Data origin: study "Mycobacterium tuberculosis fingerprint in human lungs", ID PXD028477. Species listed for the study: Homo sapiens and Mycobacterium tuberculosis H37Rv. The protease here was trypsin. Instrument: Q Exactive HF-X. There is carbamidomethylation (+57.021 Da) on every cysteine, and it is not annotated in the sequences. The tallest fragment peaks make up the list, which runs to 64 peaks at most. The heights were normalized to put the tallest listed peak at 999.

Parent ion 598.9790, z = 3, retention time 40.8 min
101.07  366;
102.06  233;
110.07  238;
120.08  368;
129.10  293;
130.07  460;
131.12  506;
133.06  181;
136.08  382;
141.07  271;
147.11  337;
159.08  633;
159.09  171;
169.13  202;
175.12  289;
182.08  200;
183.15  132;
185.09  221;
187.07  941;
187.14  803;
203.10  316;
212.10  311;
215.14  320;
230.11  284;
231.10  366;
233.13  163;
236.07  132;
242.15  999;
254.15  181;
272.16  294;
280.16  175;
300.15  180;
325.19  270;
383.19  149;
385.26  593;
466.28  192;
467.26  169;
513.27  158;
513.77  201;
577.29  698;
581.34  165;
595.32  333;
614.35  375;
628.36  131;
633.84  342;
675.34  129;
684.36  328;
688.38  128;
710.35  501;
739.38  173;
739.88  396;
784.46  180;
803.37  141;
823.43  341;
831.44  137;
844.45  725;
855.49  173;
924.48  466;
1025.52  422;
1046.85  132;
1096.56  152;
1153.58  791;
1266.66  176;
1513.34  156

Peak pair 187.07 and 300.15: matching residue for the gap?
The gap amounts to 113.08; the matching residue is leucine or isoleucine (L/I) at residue mass 113.08.

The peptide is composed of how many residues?
It has 16 residues.

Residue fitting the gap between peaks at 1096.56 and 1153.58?
A difference of 57.02 is observed; it matches glycine (G), residue mass 57.02.

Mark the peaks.
147.11 is y1, 466.28 is y3, 595.32 is y4, 710.35 is y5, 823.43 is y6, 924.48 is y7, 1025.52 is y8, 513.27 is y8(2+), 1096.56 is y9, 1153.58 is y10, 577.29 is y10(2+), 1266.66 is y11, 633.84 is y11(2+), 684.36 is y12(2+), 187.07 is b2, 300.15 is b3, 129.10 is y1-18, 739.38 is y13-18(2+), 739.88 is y13-17(2+), 159.08 is a2, 272.16 is a3, 185.09 is internal TT-18, 187.14 is internal TI-28, 203.10 is internal TT, 212.10 is internal QT-18, 215.14 is internal TI, 230.11 is internal QT, 242.15 is internal LQ, 101.07 is Q immonium, 102.06 is E immonium, 136.08 is Y immonium, 513.77 is y8(2+) isotope

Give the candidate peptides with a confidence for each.
* GELQTIGATTLDEYRK, secure

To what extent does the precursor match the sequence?
The expected m/z is 598.9793, making the error -0.4 ppm.

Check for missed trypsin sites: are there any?
Yes, 1: after R15.